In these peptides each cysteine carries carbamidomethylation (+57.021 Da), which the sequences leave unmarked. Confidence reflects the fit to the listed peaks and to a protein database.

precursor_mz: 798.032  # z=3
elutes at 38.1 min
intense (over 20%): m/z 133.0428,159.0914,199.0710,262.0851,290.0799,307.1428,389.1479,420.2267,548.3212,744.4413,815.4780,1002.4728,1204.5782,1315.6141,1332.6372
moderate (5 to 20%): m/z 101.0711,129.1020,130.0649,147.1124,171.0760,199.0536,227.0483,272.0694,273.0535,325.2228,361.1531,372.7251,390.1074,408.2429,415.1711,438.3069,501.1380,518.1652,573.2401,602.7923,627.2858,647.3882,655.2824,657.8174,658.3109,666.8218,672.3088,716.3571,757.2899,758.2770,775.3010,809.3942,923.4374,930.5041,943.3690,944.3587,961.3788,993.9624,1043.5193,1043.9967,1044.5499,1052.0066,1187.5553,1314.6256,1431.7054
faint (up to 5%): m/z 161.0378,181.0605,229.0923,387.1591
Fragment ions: b2+ (290.08), a2+ (262.09), y6+ (744.44), imm(W) (159.09), y2+ (307.14), y7+ (815.48), y11+ (1332.64), a1+ (133.04), y10+ (1204.58), b3+ (389.15), y4+ (548.32), y11-NH3+ (1315.61), y3+ (420.23), y17++ (1002.47), y12+ (1431.71), y1-H2O+ (129.10), b7+ (775.30), y18++ (1052.01), y9+ (1044.55), y11-NH3++ (658.31), internal PVK (325.22), y8+ (930.50), b2-H2O+ (272.07), b8-NH3+ (944.36), a3+ (361.15), y1+ (147.11), y11-H2O+ (1314.63), b7-H2O+ (757.29), b7-NH3+ (758.28), y6++ (372.73), y17-NH3++ (993.96), b8+ (961.38), internal NNW (415.17), y15++ (923.44), y10-NH3+ (1187.56), y11-H2O++ (657.82), internal CND (390.11), internal PVKI (438.31), y12++ (716.36), y10++ (602.79), imm(Q) (101.07), y13++ (809.39), y7++ (408.24), internal QCND (518.17), b8-H2O+ (943.37), y11++ (666.82), y5+ (647.39), internal GTNN (387.16), internal NN (229.09)
Top candidate: CEVGTNNWVQCNDAPVKICK
ID confidence: almost certain, 99%
Also possible: nothing close
Modified residues: only the fixed ones | Chemical formula: C99H158N30O33S3 | Share of listed intensity explained: 87% | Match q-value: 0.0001 | From protein: Myomesin-2 (MYOM2, P54296) | Species: Homo sapiens | Neutral mass: 2391.074 Da | Order taken from the database: C1-E2, G4-T5

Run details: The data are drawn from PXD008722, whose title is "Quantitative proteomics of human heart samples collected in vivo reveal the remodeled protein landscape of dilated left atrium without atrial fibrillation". The sample was taken from Homo sapiens. The sample: material: right atrium biopsy; clinical group: mitral valve regurgitation; fraction: 2. Protease used: trypsin. Peptides were fragmented with HCD and the spectra were recorded on Q Exactive.